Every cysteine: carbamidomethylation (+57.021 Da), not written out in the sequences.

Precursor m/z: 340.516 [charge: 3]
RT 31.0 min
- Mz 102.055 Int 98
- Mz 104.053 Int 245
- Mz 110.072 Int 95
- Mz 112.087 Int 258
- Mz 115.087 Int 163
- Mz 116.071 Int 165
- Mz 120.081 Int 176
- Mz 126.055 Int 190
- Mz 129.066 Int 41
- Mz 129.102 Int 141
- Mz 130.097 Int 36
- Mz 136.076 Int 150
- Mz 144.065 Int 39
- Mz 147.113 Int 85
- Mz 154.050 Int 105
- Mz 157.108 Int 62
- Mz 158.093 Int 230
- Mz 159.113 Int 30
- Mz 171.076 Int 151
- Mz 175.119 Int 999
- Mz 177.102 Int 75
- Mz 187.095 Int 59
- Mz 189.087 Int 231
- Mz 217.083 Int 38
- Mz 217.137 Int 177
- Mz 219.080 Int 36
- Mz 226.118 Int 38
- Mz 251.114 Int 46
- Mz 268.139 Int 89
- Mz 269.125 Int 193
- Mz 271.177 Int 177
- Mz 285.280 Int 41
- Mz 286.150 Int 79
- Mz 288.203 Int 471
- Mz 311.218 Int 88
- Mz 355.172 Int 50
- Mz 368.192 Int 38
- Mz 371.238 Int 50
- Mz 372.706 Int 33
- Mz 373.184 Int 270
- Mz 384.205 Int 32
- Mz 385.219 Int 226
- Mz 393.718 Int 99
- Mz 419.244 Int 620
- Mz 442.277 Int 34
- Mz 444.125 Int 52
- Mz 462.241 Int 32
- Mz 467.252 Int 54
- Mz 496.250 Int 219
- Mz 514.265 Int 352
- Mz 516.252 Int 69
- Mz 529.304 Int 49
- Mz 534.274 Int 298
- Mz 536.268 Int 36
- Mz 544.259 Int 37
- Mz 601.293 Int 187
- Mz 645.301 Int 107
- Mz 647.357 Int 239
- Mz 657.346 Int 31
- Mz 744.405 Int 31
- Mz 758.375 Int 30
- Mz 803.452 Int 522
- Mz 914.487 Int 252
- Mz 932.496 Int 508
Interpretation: SERLDMIR
Confidence in the match: confident
Lower-ranked matches: none in contention
Monoisotopic mass: 1018.5230 Da | Matched intensity: 68% | Backbone bonds with an ion: 7 of 7 | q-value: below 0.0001 | Protein match: Threonine--tRNA ligase (thrS, A0A0B7GZ01) | Position in protein: 6-13 | Observed mass: 1018.526 Da
Marked peaks: 102.055 [imm E] | 104.053 [imm M] | 112.087 [imm R-NH3] | 157.108 [y1-H2O] | 158.093 [y1-NH3] | 175.119 [y1] | 187.095 [b3^2+] | 189.087 [a2] | 217.083 [b2] | 268.139 [int. ER-H2O] | 271.177 [y2-NH3] | 286.150 [int. ER] | 288.203 [y2] | 355.172 [b3-H2O] | 373.184 [b3] | 385.219 [int. RLD] | 393.718 [y6-NH3^2+] | 419.244 [y3] | 514.265 [int. ERLD] | 516.252 [y4-H2O] | 534.274 [y4] | 601.293 [b5] | 647.357 [y5] | 803.452 [y6] | 914.487 [y7-H2O] | 932.496 [y7]

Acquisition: The sample: material: cell pellet. The proteins underwent trypsin digestion. These spectra were measured on Q Exactive.